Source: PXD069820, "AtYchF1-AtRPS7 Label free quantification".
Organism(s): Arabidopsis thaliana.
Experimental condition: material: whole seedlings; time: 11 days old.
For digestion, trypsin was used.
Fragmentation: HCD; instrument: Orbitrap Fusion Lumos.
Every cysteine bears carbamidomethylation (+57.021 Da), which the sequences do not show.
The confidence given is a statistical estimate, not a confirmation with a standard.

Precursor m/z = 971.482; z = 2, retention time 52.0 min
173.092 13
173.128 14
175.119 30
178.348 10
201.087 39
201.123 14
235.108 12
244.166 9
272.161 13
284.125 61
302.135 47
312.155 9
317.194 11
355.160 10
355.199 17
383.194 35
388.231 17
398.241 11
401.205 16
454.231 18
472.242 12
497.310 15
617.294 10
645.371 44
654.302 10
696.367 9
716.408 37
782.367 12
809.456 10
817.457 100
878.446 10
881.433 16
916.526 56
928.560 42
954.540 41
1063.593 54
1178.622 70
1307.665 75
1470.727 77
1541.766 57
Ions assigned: 173.092 (a2), 173.128 (int. TV-CO), 175.119 (y1), 201.087 (b2), 201.123 (int. TV), 235.108 (int. AY), 272.161 (int. TVA), 284.125 (b3-H2O), 302.135 (b3), 317.194 (y3), 383.194 (b4-H2O), 388.231 (y4), 401.205 (b4), 454.231 (b5-H2O), 472.242 (b5), 617.294 (b6-H2O), 645.371 (y7), 716.408 (y8), 817.457 (y9), 916.526 (y10), 1063.593 (y11), 1178.622 (y12), 1307.665 (y13), 1470.727 (y14), 1541.766 (y15)
Putative peptide: AETVAYEDFVTAGSIAAAR
Estimated probability: 0.99
Mods: none | Calculated mass: 1940.9480 Da | Bond coverage: 14 of 18